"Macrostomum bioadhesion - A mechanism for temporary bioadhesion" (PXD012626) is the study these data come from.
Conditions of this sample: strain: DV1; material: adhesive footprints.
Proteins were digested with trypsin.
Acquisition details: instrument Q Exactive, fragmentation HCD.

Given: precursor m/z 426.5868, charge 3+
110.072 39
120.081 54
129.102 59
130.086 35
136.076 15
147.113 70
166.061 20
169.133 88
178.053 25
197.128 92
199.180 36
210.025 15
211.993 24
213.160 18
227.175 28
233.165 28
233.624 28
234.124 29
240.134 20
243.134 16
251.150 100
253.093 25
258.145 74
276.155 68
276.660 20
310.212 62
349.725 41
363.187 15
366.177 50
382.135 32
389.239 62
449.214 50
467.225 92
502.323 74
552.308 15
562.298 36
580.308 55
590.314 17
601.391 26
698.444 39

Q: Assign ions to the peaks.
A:
| m/z | ion |
|---|---|
| 147.113 | y1 |
| 276.155 | y2 |
| 389.239 | y3 |
| 502.323 | y4 |
| 601.391 | y5 |
| 698.444 | y6 |
| 349.725 | y6^2 |
| 251.150 | b2 |
| 366.177 | b3 |
| 467.225 | b4 |
| 580.308 | b5 |
| 129.102 | y1-18 |
| 130.086 | y1-17 |
| 258.145 | y2-18 |
| 449.214 | b4-18 |
| 562.298 | b5-18 |
| 169.133 | internal PV-28 |
| 197.128 | internal PV |
| 199.180 | internal II-28 |
| 213.160 | internal VI |
| 227.175 | internal II |
| 243.134 | internal IE |
| 253.093 | internal HD |
| 310.212 | internal IPV |
| 110.072 | imm(H) |

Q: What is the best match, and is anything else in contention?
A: LHDTIPVIIEK 99%

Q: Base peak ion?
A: The ion at m/z 251.150 is b2, corresponding to the first 2 residues (LH), charge 1+.

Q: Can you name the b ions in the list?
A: b2, b3, b4 and b5.

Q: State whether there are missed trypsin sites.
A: Zero missed sites.

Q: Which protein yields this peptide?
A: VWFA domain-containing protein (A0A1I8G8D6), residues 3864 to 3874 (not unique: other genes encoding it, 2).